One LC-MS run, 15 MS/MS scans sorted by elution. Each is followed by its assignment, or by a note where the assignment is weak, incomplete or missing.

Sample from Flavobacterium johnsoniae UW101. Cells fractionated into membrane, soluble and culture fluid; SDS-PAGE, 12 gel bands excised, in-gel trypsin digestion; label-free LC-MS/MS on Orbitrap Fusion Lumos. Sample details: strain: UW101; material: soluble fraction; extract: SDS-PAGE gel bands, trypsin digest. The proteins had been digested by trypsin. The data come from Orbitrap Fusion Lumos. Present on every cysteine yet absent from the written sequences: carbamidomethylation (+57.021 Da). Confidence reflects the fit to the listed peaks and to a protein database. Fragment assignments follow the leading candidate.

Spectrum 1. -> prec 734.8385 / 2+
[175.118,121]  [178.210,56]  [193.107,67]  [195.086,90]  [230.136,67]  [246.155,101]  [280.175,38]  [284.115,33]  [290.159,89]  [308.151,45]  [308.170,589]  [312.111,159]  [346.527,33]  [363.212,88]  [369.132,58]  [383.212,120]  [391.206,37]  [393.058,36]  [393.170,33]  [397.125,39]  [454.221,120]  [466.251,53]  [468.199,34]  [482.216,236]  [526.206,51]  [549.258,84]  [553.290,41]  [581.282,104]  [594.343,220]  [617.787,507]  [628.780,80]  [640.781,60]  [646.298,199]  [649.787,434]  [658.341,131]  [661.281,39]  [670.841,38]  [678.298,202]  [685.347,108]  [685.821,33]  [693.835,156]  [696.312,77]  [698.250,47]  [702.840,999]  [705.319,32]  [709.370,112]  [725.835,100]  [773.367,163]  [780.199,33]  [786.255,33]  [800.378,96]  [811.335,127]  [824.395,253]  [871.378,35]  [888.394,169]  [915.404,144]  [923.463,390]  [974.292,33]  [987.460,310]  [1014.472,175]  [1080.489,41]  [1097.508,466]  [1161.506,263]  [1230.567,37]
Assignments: no assignments
Likeliest peptide: not identified

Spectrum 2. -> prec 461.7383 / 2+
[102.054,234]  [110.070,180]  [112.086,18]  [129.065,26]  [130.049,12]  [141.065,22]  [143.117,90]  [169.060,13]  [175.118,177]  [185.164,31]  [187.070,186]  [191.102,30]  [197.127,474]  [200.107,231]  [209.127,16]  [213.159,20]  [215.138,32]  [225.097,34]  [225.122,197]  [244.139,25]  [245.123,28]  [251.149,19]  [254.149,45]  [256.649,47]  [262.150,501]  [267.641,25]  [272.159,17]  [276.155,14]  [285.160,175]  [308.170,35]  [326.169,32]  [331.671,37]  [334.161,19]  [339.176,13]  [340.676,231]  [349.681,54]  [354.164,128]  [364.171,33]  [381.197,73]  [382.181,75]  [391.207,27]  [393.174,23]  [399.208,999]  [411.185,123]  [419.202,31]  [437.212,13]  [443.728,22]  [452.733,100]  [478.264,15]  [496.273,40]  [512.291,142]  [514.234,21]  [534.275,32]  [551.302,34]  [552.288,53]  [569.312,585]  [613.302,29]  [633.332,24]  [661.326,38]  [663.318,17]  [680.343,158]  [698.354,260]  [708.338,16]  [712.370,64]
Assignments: no assignments
Likeliest peptide: none found

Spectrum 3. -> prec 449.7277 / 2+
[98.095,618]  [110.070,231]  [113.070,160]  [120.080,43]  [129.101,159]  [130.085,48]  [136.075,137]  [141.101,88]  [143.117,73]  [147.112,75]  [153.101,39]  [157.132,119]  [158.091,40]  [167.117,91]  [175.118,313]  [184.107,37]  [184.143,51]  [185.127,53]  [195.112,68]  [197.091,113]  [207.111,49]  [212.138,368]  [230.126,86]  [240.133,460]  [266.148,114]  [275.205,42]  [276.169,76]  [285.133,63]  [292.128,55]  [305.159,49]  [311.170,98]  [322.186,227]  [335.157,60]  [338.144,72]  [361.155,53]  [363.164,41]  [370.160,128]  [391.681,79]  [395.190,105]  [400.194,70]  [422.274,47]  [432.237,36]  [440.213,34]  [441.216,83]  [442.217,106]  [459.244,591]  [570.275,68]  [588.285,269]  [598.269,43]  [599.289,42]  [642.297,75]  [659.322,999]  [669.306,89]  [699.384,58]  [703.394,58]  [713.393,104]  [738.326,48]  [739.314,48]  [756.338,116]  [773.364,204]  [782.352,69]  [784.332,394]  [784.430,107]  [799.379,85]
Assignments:
175.118  y1+ +R
322.186  y2+ +F
459.244  y3+ +H
588.285  y4+ +E
659.322  y5+ +A
773.364  y6+ +N
240.133  b2+ +[Delta:H(2)C(2)]-VN
311.170  b3+ +A
440.213  b4+ +E
158.091  y1-NH3+
305.159  y2-NH3+
442.217  y3-NH3+
570.275  y4-H2O+
642.297  y5-NH3+
756.338  y6-NH3+
98.095  a1+
212.138  a2+
441.216  parent-NH3++
285.133  internal HF
338.144  internal AEH
110.070  Imm-H
120.080  Imm-F
Likeliest peptide: [Delta:H(2)C(2)]-VNAEHFR
Confidence in the match: strong
Precursor mass error: -5.4 ppm; Explained intensity: 59%; Cleavages seen: 6 of 6; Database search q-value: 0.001

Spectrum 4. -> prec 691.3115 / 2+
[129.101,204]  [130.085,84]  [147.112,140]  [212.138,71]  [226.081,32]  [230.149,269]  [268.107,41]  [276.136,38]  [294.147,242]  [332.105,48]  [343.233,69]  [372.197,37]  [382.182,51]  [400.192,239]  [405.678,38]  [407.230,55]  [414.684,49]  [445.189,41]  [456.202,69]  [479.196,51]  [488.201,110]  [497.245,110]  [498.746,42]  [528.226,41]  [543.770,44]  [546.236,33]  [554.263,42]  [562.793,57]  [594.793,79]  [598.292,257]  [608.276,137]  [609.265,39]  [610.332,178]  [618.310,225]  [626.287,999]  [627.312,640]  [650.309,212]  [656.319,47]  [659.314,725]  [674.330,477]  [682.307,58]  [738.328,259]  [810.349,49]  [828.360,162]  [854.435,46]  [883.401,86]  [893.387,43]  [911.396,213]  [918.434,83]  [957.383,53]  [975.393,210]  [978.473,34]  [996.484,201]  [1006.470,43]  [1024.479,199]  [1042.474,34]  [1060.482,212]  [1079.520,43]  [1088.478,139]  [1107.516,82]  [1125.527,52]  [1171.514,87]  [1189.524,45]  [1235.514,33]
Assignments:
147.112  y1+ +K
294.147  y2+ +M[Oxidation]
407.230  y3+ +I
400.192  b3+ +ENR
497.245  b4+ +P
626.287  b5+ +E
975.393  b7+ +W[Dioxidation]M
488.201  b7++
1088.478  b8+ +I
1235.514  b9+ +M[Oxidation]
129.101  y1-H2O+
130.085  y1-NH3+
230.149  y2-CH4SO+
276.136  y2-H2O+
343.233  y3-CH4SO+
918.434  y7-CH4SO+
226.081  b2-H2O+
382.182  b3-H2O+
608.276  b5-H2O+
609.265  b5-NH3+
957.383  b7-H2O+
479.196  b7-H2O++
1171.514  b9-CH4SO+
372.197  a3+
598.292  a5+
1060.482  a8+
659.314  parent-CH4SO++
682.307  parent-H2O++
Likeliest peptide: ENRPEW[Dioxidation]MIM[Oxidation]K
Confidence in the match: weak
Close rivals: ENRPEWM[Dioxidation]IM[Oxidation]K (weak)

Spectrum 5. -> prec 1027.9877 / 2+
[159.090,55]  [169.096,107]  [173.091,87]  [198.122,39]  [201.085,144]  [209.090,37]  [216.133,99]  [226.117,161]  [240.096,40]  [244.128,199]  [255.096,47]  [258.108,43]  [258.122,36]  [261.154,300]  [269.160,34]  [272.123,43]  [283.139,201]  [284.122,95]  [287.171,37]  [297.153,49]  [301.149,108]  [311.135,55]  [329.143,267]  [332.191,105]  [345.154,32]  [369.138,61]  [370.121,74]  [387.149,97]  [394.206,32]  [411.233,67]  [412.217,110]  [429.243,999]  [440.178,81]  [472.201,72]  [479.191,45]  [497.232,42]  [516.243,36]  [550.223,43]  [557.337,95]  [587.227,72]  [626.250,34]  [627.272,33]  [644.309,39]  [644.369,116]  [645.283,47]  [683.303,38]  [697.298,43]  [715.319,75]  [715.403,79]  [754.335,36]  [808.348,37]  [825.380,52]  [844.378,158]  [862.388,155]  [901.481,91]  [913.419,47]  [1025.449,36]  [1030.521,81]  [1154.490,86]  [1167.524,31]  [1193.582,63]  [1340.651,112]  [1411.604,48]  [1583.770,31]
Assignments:
261.154  y2+ +NK
332.191  y3+ +A
429.243  y4+ +P
557.337  y5+ +K
644.369  y6+ +S
715.403  y7+ +A
901.481  y8+ +W
1030.521  y9+ +E
1193.582  y10+ +Y
1340.651  y11+ +F
1583.770  y13+ +DK
201.085  b2+ +AE
329.143  b3+ +Q
472.201  b4+ +E[Methyl]
587.227  b5+ +D
715.319  b6+ +K
862.388  b7+ +F
1025.449  b8+ +Y
1154.490  b9+ +E
1411.604  b11+ +WA
244.128  y2-NH3+
411.233  y4-H2O+
412.217  y4-NH3+
311.135  b3-H2O+
844.378  b7-H2O+
697.298  b11-H2O++
173.091  a2+
301.149  a3+
169.096  internal PA
198.122  internal SK-H2O
216.133  internal SK
240.096  internal EQ-H2O
258.108  internal EQ
258.122  internal WA
269.160  internal ASK-H2O
272.123  internal QE[Methyl]
283.139  internal PAN
287.171  internal ASK
345.154  internal WAS
369.138  internal QE[Methyl]D-H2O
387.149  internal QE[Methyl]D
440.178  internal FYE
479.191  internal YEW
550.223  internal YEWA
159.090  Imm-W
Likeliest peptide: AEQE[Methyl]DKFYEWASKPANK
Confidence in the match: strong
Precursor mass error: -6.7 ppm; Explained intensity: 84%; Cleavages seen: 14 of 16; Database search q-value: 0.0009

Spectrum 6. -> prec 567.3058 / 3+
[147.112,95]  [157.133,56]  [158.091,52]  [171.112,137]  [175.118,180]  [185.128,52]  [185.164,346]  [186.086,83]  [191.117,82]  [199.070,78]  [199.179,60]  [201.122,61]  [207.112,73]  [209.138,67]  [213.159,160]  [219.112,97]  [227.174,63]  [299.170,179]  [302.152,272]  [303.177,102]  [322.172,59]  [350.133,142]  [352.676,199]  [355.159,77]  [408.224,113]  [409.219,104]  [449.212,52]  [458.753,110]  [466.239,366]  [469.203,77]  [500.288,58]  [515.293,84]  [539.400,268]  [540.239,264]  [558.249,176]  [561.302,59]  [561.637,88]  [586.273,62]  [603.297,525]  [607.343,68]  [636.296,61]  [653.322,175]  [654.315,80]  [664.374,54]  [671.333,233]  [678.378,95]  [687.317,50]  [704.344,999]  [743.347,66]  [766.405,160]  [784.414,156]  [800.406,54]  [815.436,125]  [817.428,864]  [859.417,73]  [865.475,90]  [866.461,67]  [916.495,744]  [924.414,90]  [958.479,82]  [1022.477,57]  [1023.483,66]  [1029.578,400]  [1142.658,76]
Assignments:
175.118  y1+ +R
303.177  y2+ +Q
466.239  y3+ +Y
603.297  y4+ +H
302.152  y4++
704.344  y5+ +T
352.676  y5++
817.428  y6+ +I
409.219  y6++
916.495  y7+ +V
458.753  y7++
1029.578  y8+ +I
515.293  y8++
1142.658  y9+ +I
664.374  y11++ +NA
558.249  b5+
671.333  b6+ +I
784.414  b7+ +I
158.091  y1-NH3+
449.212  y3-NH3+
586.273  y4-NH3+
687.317  y5-NH3+
800.406  y6-NH3+
355.159  b3-H2O+
469.203  b4-H2O+
540.239  b5-H2O+
653.322  b6-H2O+
766.405  b7-H2O+
865.475  b8-H2O+
866.461  b8-NH3+
561.302  parent-H2O+++
157.133  internal AI-CO
185.128  internal AI
185.164  internal IV-CO
186.086  internal NA
199.179  internal II-CO
213.159  internal IV
227.174  internal II
299.170  internal NAI
561.637  parent-H2O+++ iso1
Likeliest peptide: [Acetyl]-SDKNAIIVITHYQR
Confidence in the match: strong
Precursor mass error: -5.7 ppm; Explained intensity: 78%; Cleavages seen: 10 of 13; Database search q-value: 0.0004

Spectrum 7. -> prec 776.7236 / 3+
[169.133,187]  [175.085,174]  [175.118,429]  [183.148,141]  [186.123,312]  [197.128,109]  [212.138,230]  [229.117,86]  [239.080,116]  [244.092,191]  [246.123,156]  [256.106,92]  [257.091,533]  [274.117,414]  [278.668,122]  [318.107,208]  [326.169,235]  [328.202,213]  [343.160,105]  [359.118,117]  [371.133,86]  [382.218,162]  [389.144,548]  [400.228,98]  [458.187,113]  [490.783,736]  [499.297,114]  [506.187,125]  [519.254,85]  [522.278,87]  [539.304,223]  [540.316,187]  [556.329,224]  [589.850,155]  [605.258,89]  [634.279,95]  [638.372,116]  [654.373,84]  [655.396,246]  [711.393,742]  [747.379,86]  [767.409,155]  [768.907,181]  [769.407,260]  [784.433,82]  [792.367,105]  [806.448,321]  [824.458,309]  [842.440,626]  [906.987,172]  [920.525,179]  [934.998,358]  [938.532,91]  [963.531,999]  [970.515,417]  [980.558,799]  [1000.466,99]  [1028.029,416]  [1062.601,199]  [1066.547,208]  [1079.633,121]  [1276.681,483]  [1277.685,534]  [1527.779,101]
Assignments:
175.118  y1+ +R
556.329  y4+ +PQR
278.668  y4++
655.396  y5+ +V
328.202  y5++
784.433  y6+ +E
980.558  y8+ +PV
490.783  y8++
1079.633  y9+ +V
540.316  y9++
589.850  y10++ +V
654.373  y11++ +E
711.393  y12++ +N
768.907  y13++ +D
842.440  y14++ +F
934.998  y16++ +GK
970.515  y17++ +A
1028.029  y18++ +D
274.117  b2+ +AW[Oxidation]
389.144  b3+ +D
792.367  b7+
539.304  y4-NH3+
638.372  y5-NH3+
767.409  y6-NH3+
963.531  y8-NH3+
1062.601  y9-NH3+
256.106  b2-H2O+
371.133  b3-H2O+
246.123  a2+
169.133  internal VP-CO
186.123  internal GK
197.128  internal VP
229.117  internal EV
244.092  internal NE
318.107  internal W[Oxidation]D
326.169  internal PVE
343.160  internal NEV
359.118  internal DNE
382.218  internal PQR
458.187  internal DNEV
506.187  internal FDNE
769.407  y13++ iso1
Likeliest peptide: AW[Oxidation]DAGKFDNEVVPVEVPQRR
Confidence in the match: moderate

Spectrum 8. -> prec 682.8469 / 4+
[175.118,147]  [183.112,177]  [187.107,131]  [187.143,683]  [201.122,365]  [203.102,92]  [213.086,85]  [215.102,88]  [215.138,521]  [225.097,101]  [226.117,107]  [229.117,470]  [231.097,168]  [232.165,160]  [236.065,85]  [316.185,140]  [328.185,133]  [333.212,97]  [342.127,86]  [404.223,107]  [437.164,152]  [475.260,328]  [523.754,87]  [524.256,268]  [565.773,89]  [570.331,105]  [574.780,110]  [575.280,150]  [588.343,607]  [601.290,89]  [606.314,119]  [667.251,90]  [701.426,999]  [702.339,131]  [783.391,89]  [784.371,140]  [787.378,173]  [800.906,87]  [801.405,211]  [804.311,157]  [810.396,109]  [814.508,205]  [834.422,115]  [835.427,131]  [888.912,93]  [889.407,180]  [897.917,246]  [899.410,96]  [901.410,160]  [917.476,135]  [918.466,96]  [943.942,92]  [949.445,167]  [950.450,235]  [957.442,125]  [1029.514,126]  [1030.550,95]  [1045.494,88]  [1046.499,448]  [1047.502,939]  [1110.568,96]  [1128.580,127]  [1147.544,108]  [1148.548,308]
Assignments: no assignments
Likeliest peptide: unassigned

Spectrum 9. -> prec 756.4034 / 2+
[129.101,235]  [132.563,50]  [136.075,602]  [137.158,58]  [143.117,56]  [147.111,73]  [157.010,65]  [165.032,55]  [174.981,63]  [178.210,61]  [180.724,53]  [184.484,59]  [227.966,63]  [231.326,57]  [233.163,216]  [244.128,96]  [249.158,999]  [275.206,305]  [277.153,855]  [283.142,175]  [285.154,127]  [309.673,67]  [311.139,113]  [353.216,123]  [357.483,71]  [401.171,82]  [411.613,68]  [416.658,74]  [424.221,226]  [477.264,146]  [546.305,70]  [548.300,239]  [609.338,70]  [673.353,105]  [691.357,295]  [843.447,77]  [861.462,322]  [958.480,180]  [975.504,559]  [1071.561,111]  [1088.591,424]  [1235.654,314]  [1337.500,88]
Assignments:
147.111  y1+ +K
275.206  y2+ +K
477.264  y4+ +SD
548.300  y5+ +A
691.357  y6+ +E[Methyl]
861.462  y8+ +GI
975.504  y9+ +N
1088.591  y10+ +L
1235.654  y11+ +F
277.153  b2+ +IY
424.221  b3+ +F
129.101  y1-H2O+
673.353  y6-H2O+
843.447  y8-H2O+
958.480  y9-NH3+
1071.561  y10-NH3+
249.158  a2+
244.128  internal DK
283.142  internal YF-CO
285.154  internal LNG
311.139  internal YF
136.075  Imm-Y
Likeliest peptide: IYFLNGIE[Methyl]ASDKK
Confidence in the match: strong
Precursor mass error: -7.2 ppm; Explained intensity: 81%; Cleavages seen: 9 of 12; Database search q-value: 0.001

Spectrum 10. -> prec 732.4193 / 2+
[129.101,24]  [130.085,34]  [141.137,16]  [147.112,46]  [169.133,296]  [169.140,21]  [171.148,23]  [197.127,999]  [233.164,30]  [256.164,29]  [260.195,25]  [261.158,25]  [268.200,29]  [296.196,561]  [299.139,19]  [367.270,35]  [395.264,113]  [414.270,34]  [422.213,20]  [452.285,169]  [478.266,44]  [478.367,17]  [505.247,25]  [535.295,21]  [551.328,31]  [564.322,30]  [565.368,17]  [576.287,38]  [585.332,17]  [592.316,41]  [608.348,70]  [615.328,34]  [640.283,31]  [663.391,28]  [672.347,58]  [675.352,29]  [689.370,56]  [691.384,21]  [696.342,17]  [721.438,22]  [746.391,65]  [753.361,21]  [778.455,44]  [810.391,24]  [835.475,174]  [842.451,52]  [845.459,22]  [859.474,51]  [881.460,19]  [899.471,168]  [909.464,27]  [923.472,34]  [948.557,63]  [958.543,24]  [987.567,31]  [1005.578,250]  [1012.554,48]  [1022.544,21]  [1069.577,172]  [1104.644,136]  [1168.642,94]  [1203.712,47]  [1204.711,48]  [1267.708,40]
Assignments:
147.112  y1+ +K
260.195  y2+ +I
478.266  y4+ +M[Oxidation]A
615.328  y5+ +H
672.347  y6+ +G
842.451  y8+ +GL
899.471  y9+ +G
1012.554  y10+ +L
1069.577  y11+ +G
535.295  y11++
1168.642  y12+ +V
1267.708  y13+ +V
197.127  b2+ +[Delta:H(2)C(2)]-VA
296.196  b3+ +V
395.264  b4+ +V
452.285  b5+ +G
565.368  b6+ +L
129.101  y1-H2O+
130.085  y1-NH3+
414.270  y4-CH4SO+
551.328  y5-CH4SO+
608.348  y6-CH4SO+
778.455  y8-CH4SO+
835.475  y9-CH4SO+
948.557  y10-CH4SO+
1005.578  y11-CH4SO+
1104.644  y12-CH4SO+
1203.712  y13-CH4SO+
169.133  a2+
268.200  a3+
367.270  a4+
256.164  internal VVG
1204.711  y13-CH4SO+ iso1
Likeliest peptide: [Delta:H(2)C(2)]-VAVVGLGGLGHM[Oxidation]AIK
Confidence in the match: strong
Precursor mass error: -6.1 ppm; Explained intensity: 82%; Cleavages seen: 11 of 14; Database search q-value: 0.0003

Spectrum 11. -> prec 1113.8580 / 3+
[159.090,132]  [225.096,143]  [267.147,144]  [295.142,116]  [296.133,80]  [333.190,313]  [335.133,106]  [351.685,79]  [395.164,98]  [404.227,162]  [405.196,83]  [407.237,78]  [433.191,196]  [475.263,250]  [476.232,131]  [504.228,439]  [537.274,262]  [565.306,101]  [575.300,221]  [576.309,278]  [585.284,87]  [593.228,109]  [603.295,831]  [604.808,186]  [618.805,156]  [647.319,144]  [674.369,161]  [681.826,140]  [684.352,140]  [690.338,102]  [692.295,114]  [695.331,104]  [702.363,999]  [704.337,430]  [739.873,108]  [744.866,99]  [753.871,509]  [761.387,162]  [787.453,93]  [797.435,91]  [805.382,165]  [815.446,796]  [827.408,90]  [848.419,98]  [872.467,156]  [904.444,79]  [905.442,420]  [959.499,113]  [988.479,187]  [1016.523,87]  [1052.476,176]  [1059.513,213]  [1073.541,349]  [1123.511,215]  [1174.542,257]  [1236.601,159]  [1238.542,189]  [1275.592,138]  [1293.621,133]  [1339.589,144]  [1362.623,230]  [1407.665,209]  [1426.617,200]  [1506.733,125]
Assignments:
333.190  y2+ +WK
404.227  y3+ +A
475.263  y4+ +A
576.309  y5+ +T
761.387  y7+ +NA
848.419  y8+ +S
905.442  y9+ +G
1052.476  y10+ +M[Oxidation]
1123.511  y11+ +A
1238.542  y12+ +N[Deamidated]
1339.589  y13+ +T
1426.617  y14+ +S
225.096  b2+ +HS
296.133  b3+ +A
433.191  b4+ +H
504.228  b5+ +A
603.295  b6+ +V
702.363  b7+ +V
351.685  b7++
815.446  b8+ +I
872.467  b9+ +G
959.499  b10+ +S
1016.523  b11+ +G
1073.541  b12+ +G
537.274  b12++
1236.601  b13+ +Y
618.805  b13++
1293.621  b14+ +G
647.319  b14++
1407.665  b15+ +N
704.337  b15++
1506.733  b16+ +V
753.871  b16++
827.408  b17++ +F
988.479  y10-CH4SO+
1059.513  y11-CH4SO+
1174.542  y12-CH4SO+
1275.592  y13-CH4SO+
1362.623  y14-CH4SO+
585.284  b6-H2O+
684.352  b7-H2O+
797.435  b8-H2O+
695.331  b15-H2O++
744.866  b16-H2O++
405.196  a4+
476.232  a5+
575.300  a6+
674.369  a7+
787.453  a8+
267.147  internal FF-CO
295.142  internal FF
335.133  internal YGN
407.237  internal HAVV
159.090  Imm-W
Likeliest peptide: HSAHAVVIGSGGYGNVFFLSTN[Deamidated]AM[Oxidation]GSNATAAWK
Confidence in the match: very strong
Precursor mass error: -7.7 ppm; Explained intensity: 91%; Cleavages seen: 28 of 32; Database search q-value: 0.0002

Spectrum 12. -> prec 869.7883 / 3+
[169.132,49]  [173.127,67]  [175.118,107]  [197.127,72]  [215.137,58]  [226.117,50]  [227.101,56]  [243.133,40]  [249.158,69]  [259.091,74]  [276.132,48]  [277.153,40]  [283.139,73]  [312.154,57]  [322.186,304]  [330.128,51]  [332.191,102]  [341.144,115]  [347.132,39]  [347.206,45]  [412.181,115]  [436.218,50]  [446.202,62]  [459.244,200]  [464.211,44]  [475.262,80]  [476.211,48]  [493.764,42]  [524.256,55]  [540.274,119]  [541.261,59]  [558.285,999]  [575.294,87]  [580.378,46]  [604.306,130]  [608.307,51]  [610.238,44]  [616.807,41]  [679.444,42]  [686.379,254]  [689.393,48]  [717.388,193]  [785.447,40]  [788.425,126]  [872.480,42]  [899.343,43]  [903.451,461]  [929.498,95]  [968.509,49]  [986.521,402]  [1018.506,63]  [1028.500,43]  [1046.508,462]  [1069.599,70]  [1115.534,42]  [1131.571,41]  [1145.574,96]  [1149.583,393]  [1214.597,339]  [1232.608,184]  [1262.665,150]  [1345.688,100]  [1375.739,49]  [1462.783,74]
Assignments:
332.191  y3+ +NAK
558.285  y5+ +PE
686.379  y6+ +K
785.447  y7+ +V
872.480  y8+ +S
929.498  y9+ +G
986.521  y10+ +G
493.764  y10++
1149.583  y11+ +Y
575.294  y11++
1262.665  y12+ +L
1375.739  y13+ +I
1462.783  y14+ +S
347.206  b3+ +KAF
475.262  b5+ +GA
604.306  b6+ +E
717.388  b7+ +I
788.425  b8+ +A
903.451  b9+ +D
1046.508  b10+ +E[Methyl]
1145.574  b11+ +V
1232.608  b12+ +S
616.807  b12++
1345.688  b13+ +I
540.274  y5-H2O+
541.261  y5-NH3+
968.509  y10-H2O+
1131.571  y11-H2O+
1028.500  b10-H2O+
1214.597  b12-H2O+
689.393  a7+
215.137  internal EI-CO
227.101  internal PE
243.133  internal EI
249.158  internal LY-CO
259.091  internal DE[Methyl]
276.132  internal AFG
277.153  internal LY
330.128  internal ADE[Methyl]
341.144  internal PEN
412.181  internal PENA
Likeliest peptide: KAFGAEIADE[Methyl]VSILYGGSVKPENAK
Confidence in the match: strong
Precursor mass error: -6.2 ppm; Explained intensity: 78%; Cleavages seen: 18 of 24; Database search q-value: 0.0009

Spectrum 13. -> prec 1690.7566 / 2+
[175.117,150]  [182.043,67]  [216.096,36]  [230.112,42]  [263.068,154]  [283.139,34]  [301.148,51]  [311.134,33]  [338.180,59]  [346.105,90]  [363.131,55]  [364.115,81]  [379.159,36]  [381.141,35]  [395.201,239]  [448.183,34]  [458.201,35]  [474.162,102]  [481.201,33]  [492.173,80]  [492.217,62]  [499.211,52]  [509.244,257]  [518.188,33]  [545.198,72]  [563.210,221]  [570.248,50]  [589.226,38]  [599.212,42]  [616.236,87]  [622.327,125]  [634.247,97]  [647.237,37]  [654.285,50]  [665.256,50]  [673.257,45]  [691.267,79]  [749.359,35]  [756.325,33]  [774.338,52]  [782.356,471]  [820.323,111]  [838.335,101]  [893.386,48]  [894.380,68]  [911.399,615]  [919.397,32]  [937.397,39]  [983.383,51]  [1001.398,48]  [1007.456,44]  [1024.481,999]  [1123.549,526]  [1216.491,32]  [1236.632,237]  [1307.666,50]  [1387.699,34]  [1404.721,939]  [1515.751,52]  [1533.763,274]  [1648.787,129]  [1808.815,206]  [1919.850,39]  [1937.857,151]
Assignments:
175.117  y1+ +R
338.180  y2+ +Y
395.201  y3+ +G
509.244  y4+ +N
622.327  y5+ +L
782.356  y6+ +C
911.399  y7+ +E
1024.481  y8+ +I
1123.549  y9+ +V
1236.632  y10+ +L
1307.666  y11+ +A
1404.721  y12+ +P
1533.763  y13+ +E
1648.787  y14+ +D
1808.815  y15+ +C
1937.857  y16+ +E
263.068  b2+ +DM[Oxidation]
364.115  b3+ +T
492.173  b4+ +Q
563.210  b5+ +A
634.247  b6+ +A
691.267  b7+ +G
838.335  b8+ +F
1001.398  b9+ +Y
1216.491  b11+ +NT
492.217  y4-NH3+
893.386  y7-H2O+
894.380  y7-NH3+
1007.456  y8-NH3+
1387.699  y12-NH3+
1515.751  y13-H2O+
1919.850  y16-H2O+
346.105  b3-H2O+
474.162  b4-H2O+
499.211  b5-CH4SO+
545.198  b5-H2O+
570.248  b6-CH4SO+
616.236  b6-H2O+
673.257  b7-H2O+
774.338  b8-CH4SO+
820.323  b8-H2O+
937.397  b9-CH4SO+
983.383  b9-H2O+
216.096  internal NT
230.112  internal TQ
283.139  internal TQA-H2O
301.148  internal TQA
311.134  internal FY
379.159  internal YNT
448.183  internal M[Oxidation]TQA
518.188  internal LECD
Likeliest peptide: DM[Oxidation]TQAAGFYNTLLECDEPALVIECLNGYR isolated at M+1
Confidence in the match: very strong
Explained intensity: 93%; Cleavages seen: 25 of 28; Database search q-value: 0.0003

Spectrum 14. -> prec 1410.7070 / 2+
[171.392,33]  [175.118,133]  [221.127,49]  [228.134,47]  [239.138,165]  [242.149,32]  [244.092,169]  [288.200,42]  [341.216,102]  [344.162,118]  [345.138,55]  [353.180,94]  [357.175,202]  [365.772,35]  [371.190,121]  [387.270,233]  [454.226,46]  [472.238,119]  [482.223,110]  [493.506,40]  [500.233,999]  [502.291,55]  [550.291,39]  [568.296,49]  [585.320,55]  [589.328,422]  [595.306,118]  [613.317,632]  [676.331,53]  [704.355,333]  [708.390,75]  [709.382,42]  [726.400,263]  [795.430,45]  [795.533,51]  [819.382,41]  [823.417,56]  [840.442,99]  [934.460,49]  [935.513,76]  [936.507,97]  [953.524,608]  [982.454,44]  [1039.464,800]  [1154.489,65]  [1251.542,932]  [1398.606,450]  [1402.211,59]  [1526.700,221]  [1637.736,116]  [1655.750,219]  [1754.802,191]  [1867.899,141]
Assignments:
175.118  y1+ +R
288.200  y2+ +I
387.270  y3+ +V
502.291  y4+ +D
589.328  y5+ +S
704.355  y6+ +D
819.382  y7+ +D
1039.464  y9+ +GY
1154.489  y10+ +D
1251.542  y11+ +P
1398.606  y12+ +F
1526.700  y13+ +K
1655.750  y14+ +E
1754.802  y15+ +V
1867.899  y16+ +L
934.460  y16++
371.190  b3+ +[Acetyl]-LTN
500.233  b4+ +E
613.317  b5+ +I
726.400  b6+ +L
840.442  b7+ +N
953.524  b8+ +L
1637.736  y14-H2O+
239.138  b2-H2O+
353.180  b3-H2O+
482.223  b4-H2O+
595.306  b5-H2O+
708.390  b6-H2O+
823.417  b7-NH3+
935.513  b8-H2O+
936.507  b8-NH3+
472.238  a4+
585.320  a5+
1402.211  parent-NH3++
228.134  internal LN
244.092  internal NE
341.216  internal ILN
345.138  internal TNE
357.175  internal NEI
Likeliest peptide: [Acetyl]-LTNEILNLLVEKFPDGYDDSDVIR
Confidence in the match: strong
Precursor mass error: -8.3 ppm; Explained intensity: 93%; Cleavages seen: 20 of 23; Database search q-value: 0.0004

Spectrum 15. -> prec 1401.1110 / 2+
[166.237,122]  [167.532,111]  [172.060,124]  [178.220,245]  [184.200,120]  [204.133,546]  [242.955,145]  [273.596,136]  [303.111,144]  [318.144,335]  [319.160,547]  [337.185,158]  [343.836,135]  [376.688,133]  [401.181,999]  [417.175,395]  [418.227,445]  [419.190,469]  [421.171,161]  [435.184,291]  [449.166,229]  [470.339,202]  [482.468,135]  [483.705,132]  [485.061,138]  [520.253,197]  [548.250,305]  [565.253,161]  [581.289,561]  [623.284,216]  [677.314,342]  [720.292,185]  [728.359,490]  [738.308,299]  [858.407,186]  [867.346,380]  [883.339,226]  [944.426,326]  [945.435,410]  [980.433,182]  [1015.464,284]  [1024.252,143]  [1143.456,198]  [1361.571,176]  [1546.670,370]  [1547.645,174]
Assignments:
204.133  y2+ +GK
319.160  y3+ +D
418.227  y4+ +V
581.289  y5+ +Y
728.359  y6+ +F
944.426  y8+ +SE
1015.464  y9+ +A
1361.571  y12+ +DCA
435.184  b4+
883.339  b8+
1143.456  b10+ +IM[Oxidation]
417.175  b4-H2O+
303.111  internal CAA
421.171  internal TFGD
449.166  internal FGDE
Likeliest peptide: [Acetyl]-AGYTFGDEIM[Oxidation]IALDCAASEFYVDGK
Confidence in the match: very weak